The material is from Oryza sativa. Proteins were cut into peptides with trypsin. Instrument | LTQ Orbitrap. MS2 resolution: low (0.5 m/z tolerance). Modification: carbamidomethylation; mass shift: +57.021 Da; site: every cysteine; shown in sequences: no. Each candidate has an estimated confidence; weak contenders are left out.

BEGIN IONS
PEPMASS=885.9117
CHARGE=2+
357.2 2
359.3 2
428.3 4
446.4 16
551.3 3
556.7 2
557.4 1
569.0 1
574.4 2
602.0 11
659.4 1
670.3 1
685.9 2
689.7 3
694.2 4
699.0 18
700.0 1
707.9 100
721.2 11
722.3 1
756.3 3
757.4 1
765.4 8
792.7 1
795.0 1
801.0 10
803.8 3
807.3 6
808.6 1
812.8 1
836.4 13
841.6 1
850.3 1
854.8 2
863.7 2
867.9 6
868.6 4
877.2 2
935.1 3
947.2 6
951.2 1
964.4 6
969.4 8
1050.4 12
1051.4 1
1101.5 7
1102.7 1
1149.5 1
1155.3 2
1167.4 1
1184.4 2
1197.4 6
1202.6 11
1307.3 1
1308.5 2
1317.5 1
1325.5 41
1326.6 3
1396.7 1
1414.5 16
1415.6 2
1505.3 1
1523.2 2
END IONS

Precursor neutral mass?
1769.809 Da, the result of (m/z minus 1.00728) times 2.

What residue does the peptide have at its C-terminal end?
Lysine (K).

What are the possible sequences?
{"VAADPDTHQDFQPTTK": "high"}

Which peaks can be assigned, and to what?
428.3 -> y_4-H2O, 446.4 -> y_4, 574.4 -> y_5, 602.0 -> y_10²⁺, 699.0 -> y_12-H2O²⁺, 707.9 -> y_12²⁺, 721.2 -> y_6, 722.3 -> y_6 iso1, 756.3 -> y_13-H2O²⁺, 765.4 -> y_13²⁺, 801.0 -> y_14²⁺, 807.3 -> b_8, 836.4 -> y_7, 935.1 -> b_9, 964.4 -> y_8, 1050.4 -> b_10, 1051.4 -> b_10 iso1, 1101.5 -> y_9, 1102.7 -> y_9 iso1, 1197.4 -> b_11, 1202.6 -> y_10, 1308.5 -> b_12-NH3, 1325.5 -> b_12, 1326.6 -> b_12 iso1, 1414.5 -> y_12, 1415.6 -> y_12 iso1